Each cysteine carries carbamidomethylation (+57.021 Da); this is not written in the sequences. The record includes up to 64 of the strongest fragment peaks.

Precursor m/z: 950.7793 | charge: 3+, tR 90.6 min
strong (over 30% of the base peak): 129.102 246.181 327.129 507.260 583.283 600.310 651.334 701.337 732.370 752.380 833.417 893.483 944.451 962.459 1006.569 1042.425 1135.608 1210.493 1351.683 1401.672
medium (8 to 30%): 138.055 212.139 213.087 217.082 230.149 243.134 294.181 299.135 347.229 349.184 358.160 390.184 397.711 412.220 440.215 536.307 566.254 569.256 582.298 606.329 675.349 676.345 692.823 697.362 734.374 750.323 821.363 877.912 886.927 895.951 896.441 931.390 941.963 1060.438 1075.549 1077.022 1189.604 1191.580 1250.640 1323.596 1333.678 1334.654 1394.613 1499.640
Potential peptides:
1. KTQNQPPVLEDTPDNIETGS[+79.9663]VCTKV (prob. 0.99)
Elemental formula: C116H193N32O47PS | Theoretical neutral mass: 2849.3154 Da | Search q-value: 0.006 | Protein: Solute carrier family 23 member 1 (Slc23a1, Q9Z2J0) | Location: 581-605
Peak assignments: 246.18: y2; 347.23: y3; 507.26: y4; 606.33: y5; 931.39: y8; 1060.44: y9; 1499.64: y13; 750.32: y13++; 230.15: b2; 600.31: b5; 697.36: b6; 349.18: b6++; 397.71: b7++; 893.48: b8; 1006.57: b9; 1135.61: b10; 1250.64: b11; 1351.68: b12; 676.35: b12++; 895.95: b16++; 675.35: y6-H3PO4; 732.37: y7-H3PO4; 833.42: y8-H3PO4; 962.46: y9-H3PO4; 1042.43: y9-H2O; 1075.55: y10-H3PO4; 1401.67: y13-H3PO4; 701.34: y13-H3PO4++; 1077.02: y20-H3PO4++; 212.14: b2-H2O; 582.30: b5-H2O; 583.28: b5-NH3; 1333.68: b12-H2O; 1334.65: b12-NH3; 213.09: int PD; 217.08: int DT; 243.13: int LE; 294.18: int PPV; 327.13: int PDN; 358.16: int LED; 390.18: int CTK; 440.22: int PDNI; 536.31: int PPVLE; 569.26: int PDNIE; 651.33: int PPVLED

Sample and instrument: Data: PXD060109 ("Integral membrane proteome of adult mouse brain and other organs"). Source species: Mus musculus. Recorded for this sample: genotype: wild type; material: kidney; extract: integral membrane fraction (carbonate-extracted); time: adult. The protease here was trypsin.